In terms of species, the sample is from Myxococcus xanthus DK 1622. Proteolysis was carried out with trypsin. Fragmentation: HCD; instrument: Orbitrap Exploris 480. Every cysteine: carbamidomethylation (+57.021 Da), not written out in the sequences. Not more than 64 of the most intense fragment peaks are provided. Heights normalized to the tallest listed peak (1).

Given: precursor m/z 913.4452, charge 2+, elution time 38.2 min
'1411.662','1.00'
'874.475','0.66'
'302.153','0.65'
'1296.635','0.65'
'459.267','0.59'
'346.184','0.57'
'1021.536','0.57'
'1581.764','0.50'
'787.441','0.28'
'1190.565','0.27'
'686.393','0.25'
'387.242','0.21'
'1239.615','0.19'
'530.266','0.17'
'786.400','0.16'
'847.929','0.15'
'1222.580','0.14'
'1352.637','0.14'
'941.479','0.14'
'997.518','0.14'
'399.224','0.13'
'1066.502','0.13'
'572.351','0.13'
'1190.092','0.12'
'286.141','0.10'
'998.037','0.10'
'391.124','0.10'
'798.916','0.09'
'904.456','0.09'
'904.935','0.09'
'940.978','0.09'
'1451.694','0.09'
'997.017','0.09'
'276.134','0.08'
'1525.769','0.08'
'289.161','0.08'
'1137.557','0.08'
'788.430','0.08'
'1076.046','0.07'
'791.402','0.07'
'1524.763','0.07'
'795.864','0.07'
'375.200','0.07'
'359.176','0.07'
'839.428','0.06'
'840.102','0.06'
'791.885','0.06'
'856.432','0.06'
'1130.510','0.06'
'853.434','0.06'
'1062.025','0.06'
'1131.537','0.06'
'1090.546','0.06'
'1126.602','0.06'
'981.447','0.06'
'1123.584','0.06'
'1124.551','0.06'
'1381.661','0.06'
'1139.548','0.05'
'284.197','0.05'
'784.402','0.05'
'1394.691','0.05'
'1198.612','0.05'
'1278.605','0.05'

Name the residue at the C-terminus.
R, arginine.

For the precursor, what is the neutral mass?
Multiplying (m/z − 1.00728) by 2 gives a neutral mass of 1824.876 Da.

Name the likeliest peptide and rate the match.
MLGLDGW[+31.9898]FSTNILGNR
Estimated confidence: fairly high

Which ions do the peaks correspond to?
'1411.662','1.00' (y12)
'874.475','0.66' (y8)
'302.153','0.65' (b3)
'1296.635','0.65' (y11)
'459.267','0.59' (y4)
'346.184','0.57' (y3)
'1021.536','0.57' (y9)
'1581.764','0.50' (y14)
'787.441','0.28' (y7)
'1190.565','0.27' (?)
'686.393','0.25' (y6)
'387.242','0.21' (?)
'1239.615','0.19' (y10)
'530.266','0.17' (b5)
'786.400','0.16' (?)
'847.929','0.15' (y15++)
'1222.580','0.14' (y10-NH3)
'1352.637','0.14' (?)
'941.479','0.14' (?)
'997.518','0.14' (?)
'399.224','0.13' (internal LGLD)
'1066.502','0.13' (?)
'572.351','0.13' (y5)
'1190.092','0.12' (?)
'286.141','0.10' (internal GLD)
'998.037','0.10' (?)
'391.124','0.10' (internal DGW[+31.9898])
'798.916','0.09' (?)
'904.456','0.09' (?)
'904.935','0.09' (precursor-NH3++)
'940.978','0.09' (?)
'1451.694','0.09' (?)
'997.017','0.09' (?)
'276.134','0.08' (?)
'1525.769','0.08' (?)
'289.161','0.08' (y2)
'1137.557','0.08' (?)
'788.430','0.08' (?)
'1076.046','0.07' (?)
'791.402','0.07' (?)
'1524.763','0.07' (?)
'795.864','0.07' (?)
'375.200','0.07' (?)
'359.176','0.07' (?)
'839.428','0.06' (?)
'840.102','0.06' (?)
'791.885','0.06' (?)
'856.432','0.06' (?)
'1130.510','0.06' (?)
'853.434','0.06' (?)
'1062.025','0.06' (?)
'1131.537','0.06' (?)
'1090.546','0.06' (?)
'1126.602','0.06' (?)
'981.447','0.06' (?)
'1123.584','0.06' (?)
'1124.551','0.06' (?)
'1381.661','0.06' (?)
'1139.548','0.05' (?)
'284.197','0.05' (internal LGL)
'784.402','0.05' (?)
'1394.691','0.05' (?)
'1198.612','0.05' (?)
'1278.605','0.05' (?)

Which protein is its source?
Myo-inositol-1-phosphate synthase (MXAN_0452, Q1DF51), residues 264 to 279.

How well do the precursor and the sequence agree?
From the calculated m/z, 913.4487, an error of -3.8 ppm follows.